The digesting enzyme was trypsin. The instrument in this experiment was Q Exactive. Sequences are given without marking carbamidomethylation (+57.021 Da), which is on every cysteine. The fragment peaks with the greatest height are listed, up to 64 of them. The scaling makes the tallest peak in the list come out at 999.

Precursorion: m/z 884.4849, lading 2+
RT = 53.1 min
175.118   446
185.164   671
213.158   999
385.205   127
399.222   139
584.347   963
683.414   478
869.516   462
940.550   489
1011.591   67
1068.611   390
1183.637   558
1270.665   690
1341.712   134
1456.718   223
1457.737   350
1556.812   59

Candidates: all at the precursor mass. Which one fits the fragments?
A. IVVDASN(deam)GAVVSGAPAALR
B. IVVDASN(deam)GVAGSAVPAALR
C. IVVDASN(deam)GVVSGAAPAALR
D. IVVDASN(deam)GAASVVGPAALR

D
Matched b and y ions by option: 9 for A, 8 for B, 8 for C and 12 for D.

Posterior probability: 99%
Marked peaks: 213.158 b2; 584.347 y6; 1270.665 y14; 185.164 a2; 1183.637 y13; 940.550 y10; 683.414 y7; 869.516 y9; 175.118 y1; 1068.611 y12; 1456.718 y16; 1341.712 y15; 385.205 internal VVDA; 1011.591 y11